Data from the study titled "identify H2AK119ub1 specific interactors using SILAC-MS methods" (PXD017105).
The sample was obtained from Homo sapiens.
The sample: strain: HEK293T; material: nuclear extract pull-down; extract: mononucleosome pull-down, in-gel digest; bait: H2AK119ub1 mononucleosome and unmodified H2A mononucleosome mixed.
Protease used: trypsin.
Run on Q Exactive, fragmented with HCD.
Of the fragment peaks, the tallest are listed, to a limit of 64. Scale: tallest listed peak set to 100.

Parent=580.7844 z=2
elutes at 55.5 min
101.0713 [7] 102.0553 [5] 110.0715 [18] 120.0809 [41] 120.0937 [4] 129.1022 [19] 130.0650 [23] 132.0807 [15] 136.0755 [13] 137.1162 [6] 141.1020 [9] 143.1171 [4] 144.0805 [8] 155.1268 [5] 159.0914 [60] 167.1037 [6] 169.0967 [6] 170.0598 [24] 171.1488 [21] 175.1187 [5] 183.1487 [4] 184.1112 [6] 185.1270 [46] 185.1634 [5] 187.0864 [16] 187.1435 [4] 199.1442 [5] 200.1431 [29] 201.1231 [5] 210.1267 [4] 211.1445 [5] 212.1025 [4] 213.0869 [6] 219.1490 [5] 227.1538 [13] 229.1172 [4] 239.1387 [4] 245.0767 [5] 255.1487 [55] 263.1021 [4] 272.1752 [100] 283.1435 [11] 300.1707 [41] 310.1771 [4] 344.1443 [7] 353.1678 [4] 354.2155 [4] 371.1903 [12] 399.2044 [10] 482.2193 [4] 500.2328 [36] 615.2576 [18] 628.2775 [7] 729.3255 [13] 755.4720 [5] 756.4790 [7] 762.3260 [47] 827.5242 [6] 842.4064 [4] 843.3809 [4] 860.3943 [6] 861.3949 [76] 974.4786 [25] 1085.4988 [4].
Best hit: WLVFDEADR[+10.0083]
Certainty: 0.99
Mods: a heavy SILAC label on R9
Precursor mass error: +0.4 ppm
Share of listed intensity explained: 53%
Cleavages seen: 7 of 8
Protein: ATP-dependent DNA helicase DDX31 (DDX31, Q9H8H2)
Position in protein: 384-392
Residues whose order the peaks leave open: A7-D8
Labelled peaks: 102.0553 -> imm(E), 120.0809 -> imm(F), 159.0914 -> imm(W), 185.1270 -> y1, 245.0767 -> int DE, 263.1021 -> int FD, 272.1752 -> a2, 300.1707 -> b2, 371.1903 -> y3, 482.2193 -> y4-H2O, 500.2328 -> y4, 615.2576 -> y5, 762.3260 -> y6, 843.3809 -> y7-H2O, 861.3949 -> y7, 974.4786 -> y8